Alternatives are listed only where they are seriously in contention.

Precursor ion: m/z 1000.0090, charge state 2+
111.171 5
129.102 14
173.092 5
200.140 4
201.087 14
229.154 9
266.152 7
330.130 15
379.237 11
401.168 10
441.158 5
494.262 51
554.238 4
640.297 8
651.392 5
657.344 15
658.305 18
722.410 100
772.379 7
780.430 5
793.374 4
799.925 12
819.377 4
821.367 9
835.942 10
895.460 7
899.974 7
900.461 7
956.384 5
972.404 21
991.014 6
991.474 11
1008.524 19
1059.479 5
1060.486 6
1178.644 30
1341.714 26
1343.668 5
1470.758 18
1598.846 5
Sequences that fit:
#1 AEEAKEYGIIDEVLTYR: near certain
PTMs: none
Monoisotopic mass: 1997.9946 Da
Error: +4.4 ppm
Cleavages seen: 10 of 16
Precursor neutral mass: 1998.003 Da
Fragment matches: 651.392 (y5) | 780.430 (y6) | 895.460 (y7) | 1008.524 (y8) | 1178.644 (y10) | 1341.714 (y11) | 1470.758 (y12) | 1598.846 (y13) | 799.925 (y13^2) | 899.974 (y15^2) | 201.087 (b2) | 330.130 (b3) | 401.168 (b4) | 658.305 (b6) | 821.367 (b7) | 991.474 (b9) | 640.297 (b6-18) | 772.379 (b14-17^2) | 173.092 (a2) | 793.374 (a7) | 991.014 (precursor-18^2) | 200.140 (internal AK)

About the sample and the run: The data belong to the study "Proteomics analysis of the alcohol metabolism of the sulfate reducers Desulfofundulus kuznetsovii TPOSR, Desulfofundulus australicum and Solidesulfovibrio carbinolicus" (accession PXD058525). The sample: organism: Desulfofundulus kuznetsovii; strain: TPOSR; material: cells; genotype: wild type; treatment: electron donor: butanol; dose: 5 mM; medium: sulfate basal medium with cobalt and vitamin B12; time: mid-exponential phase; setting: 55 °C. Proteolysis: trypsin. The mass spectrometer used was Orbitrap Exploris 480, with HCD as the fragmentation method.